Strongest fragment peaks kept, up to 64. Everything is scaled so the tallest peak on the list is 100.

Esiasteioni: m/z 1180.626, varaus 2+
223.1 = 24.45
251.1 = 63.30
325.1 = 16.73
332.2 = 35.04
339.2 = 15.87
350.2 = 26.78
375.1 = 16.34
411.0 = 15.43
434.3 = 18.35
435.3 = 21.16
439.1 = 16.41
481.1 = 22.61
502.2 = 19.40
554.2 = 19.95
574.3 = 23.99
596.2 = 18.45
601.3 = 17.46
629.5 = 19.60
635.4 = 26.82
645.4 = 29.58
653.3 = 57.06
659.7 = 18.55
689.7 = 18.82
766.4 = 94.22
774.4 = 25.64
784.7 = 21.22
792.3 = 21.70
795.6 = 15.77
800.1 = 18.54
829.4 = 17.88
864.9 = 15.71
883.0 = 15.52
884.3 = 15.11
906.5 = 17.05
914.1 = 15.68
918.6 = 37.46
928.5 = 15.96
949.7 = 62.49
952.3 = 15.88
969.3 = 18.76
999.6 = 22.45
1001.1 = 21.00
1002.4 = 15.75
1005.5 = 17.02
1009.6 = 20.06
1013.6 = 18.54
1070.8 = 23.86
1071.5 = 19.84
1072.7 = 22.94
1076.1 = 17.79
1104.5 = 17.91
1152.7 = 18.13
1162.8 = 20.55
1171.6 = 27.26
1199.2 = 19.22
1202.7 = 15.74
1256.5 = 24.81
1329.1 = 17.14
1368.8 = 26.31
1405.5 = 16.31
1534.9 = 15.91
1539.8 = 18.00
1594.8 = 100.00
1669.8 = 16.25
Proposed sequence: HLVMGDIPAAVNAFQEAASLLGK(+8), probability 99%
Matched intensity: 41%
Bond coverage: 11 of 22
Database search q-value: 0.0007
Source protein: Nuclear autoantigenic sperm protein (NASP, P49321)
Position in protein: 53-75
Organism: Homo sapiens
Neutral mass: 2359.237 Da
Fragment assignments:
223.1,a2
251.1,b2
325.1,y3
332.2,b3-H2O
350.2,b3
481.1,b4
596.2,y6
635.4,b6-H2O
653.3,b6
766.4,b7
906.5,a9 or y9-H2O
918.6,b18++
1005.5,b10
1071.5,y10
1104.5,b11
1171.6,parent-H2O++
1256.5,y12
1594.8,y16

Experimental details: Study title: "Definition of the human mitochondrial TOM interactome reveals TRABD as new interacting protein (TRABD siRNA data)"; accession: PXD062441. Sample species: Homo sapiens. The sample: strain: HEK293 Flp-In T-REx; material: whole cell lysate; medium: SILAC DMEM high glucose with 10% dialyzed FBS; time: 72 h after siRNA transfection; silac mix: TRABD siRNA versus non-targeting siRNA. The peptides come from proteins digested with trypsin. Instrument used: Orbitrap Ascend. Fragmentation used: HCD. Fragment masses are of low resolution, good to about 0.5 m/z.